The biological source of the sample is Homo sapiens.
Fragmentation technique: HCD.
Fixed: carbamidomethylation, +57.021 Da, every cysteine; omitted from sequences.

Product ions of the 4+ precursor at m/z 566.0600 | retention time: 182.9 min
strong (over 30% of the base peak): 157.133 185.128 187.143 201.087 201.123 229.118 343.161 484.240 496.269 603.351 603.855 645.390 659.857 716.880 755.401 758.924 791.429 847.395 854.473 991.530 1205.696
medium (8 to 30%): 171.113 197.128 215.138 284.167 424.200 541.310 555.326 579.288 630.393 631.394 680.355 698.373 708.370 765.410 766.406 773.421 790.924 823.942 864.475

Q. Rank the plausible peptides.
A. IAETSITINDIVHVVDSGLHK - 0.99

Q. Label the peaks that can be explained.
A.
284.167  y2
541.310  y5
755.401  y7
854.473  y8
991.530  y9
496.269  y9^2
659.857  y12^2
716.880  y13^2
773.421  y14^2
823.942  y15^2
185.128  b2
708.370  y13-17^2
484.240  b5-18
698.373  b7-18
157.133  a2
171.113  int(GL)
187.143  int(IT-28)
197.128  int(IT-18)
201.087  int(AE)
201.123  int(SI)
215.138  int(IT)
229.118  int(DI)
343.161  int(IND)

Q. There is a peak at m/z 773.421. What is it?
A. What appears at m/z 773.421 is y14^2, namely the last 14 residues (INDIVHVVDSGLHK), charge 2+.

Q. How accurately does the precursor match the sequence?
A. The theoretical value, m/z 566.0589, yields a relative error of +2.0 ppm.

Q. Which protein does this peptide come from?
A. ATP-dependent RNA helicase DHX30 (DHX30, Q7L2E3), residues 733 to 753.

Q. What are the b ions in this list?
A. b2.